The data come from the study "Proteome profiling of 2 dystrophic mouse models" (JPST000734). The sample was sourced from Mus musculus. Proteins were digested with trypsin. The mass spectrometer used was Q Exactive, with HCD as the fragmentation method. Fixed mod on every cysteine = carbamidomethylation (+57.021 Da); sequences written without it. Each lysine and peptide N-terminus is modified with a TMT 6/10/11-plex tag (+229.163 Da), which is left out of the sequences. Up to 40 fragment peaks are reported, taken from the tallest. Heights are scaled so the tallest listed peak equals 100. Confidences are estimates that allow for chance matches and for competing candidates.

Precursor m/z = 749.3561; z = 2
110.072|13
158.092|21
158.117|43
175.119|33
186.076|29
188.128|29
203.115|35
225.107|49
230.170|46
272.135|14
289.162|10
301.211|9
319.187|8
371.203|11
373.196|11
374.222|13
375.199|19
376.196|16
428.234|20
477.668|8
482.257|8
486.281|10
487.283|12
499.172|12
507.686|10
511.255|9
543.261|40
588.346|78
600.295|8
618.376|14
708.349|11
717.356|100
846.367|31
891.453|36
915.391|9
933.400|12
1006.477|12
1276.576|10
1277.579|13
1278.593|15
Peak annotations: y1+ +R (175.119), y3+ +GG (289.162), y6+ +SLV (588.346), y9+ +STN[+0.9840] (891.453), y10+ +D (1006.477), y1-NH3+ (158.092), y3-NH3+ (272.135), y4-NH3+ (371.203), b2-CH4SO+ (428.234), b3-CH4SO+ (543.261), b6-CH4SO+ (846.367), b7-CH4SO+ (933.400), precursor-CH4SO++ (717.356), cleaved tag (230.170)
Candidate: M[+15.9949]DDSTN[+0.9840]SLVGGR
Est. probability: 0.90
Modified residues: oxidation on M1 and deamidation on N6 | Molecular formula: C56[13C]4H101N16[15N]O25S | Calculated mass: 1496.6980 Da | Backbone bonds with an ion: 5 of 11 | Protein's organism: Mus musculus | Order not shown by the fragments: M1-D2, S4-N6, S7-V9